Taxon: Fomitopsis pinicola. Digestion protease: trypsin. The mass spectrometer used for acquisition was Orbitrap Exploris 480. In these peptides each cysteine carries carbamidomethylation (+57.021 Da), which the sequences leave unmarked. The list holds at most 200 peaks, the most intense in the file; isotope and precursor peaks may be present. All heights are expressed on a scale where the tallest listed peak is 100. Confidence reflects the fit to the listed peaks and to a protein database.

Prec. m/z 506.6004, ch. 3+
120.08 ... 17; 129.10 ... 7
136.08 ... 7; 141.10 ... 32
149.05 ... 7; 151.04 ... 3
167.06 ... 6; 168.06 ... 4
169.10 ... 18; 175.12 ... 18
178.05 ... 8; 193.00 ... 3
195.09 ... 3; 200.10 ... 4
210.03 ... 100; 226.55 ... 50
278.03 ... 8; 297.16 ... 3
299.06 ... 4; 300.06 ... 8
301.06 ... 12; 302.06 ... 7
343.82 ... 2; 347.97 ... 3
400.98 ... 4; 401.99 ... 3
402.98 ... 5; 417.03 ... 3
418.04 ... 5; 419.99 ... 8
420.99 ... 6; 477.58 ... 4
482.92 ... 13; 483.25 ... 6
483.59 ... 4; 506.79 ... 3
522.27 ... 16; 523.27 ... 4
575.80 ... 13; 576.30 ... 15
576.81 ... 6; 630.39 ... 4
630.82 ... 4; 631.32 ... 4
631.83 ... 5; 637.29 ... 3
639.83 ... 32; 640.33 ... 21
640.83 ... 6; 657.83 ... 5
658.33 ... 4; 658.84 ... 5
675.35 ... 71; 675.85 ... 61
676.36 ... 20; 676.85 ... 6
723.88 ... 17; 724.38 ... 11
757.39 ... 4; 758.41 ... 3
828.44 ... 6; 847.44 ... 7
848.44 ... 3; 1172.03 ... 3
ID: APAQFRPLDFAER
Conf.: near certain, 99%
Chemical formula: C69H104N20O19
Precursor error: +0.5 ppm
Intensity explained: 57%
Bonds covered: 8 of 12
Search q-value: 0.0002
Observed mass: 1516.779 Da
Annotated peaks: 120.08: Imm-F, 141.10: a2, 169.10: b2, 175.12: y1, 200.10: AQ internal, 297.16: PAQ internal, 482.92: y12+++, 483.25: y12+++ isotope, 483.59: y12+++ 2nd isotope, 522.27: y4, 523.27: y4 isotope, 575.80: y9++, 576.30: y9++ isotope, 576.81: y9++ 2nd isotope, 630.82: y10-H2O++, 631.32: y10-H2O++ isotope, 631.83: y10-H2O++ 2nd isotope, 637.29: y5, 639.83: y10++, 640.33: y10++ isotope, 640.83: y10++ 2nd isotope, 675.35: y11++, 675.85: y11++ isotope, 676.36: y11++ 2nd isotope, 723.88: y12++, 724.38: y12++ isotope, 847.44: y7, 848.44: y7 isotope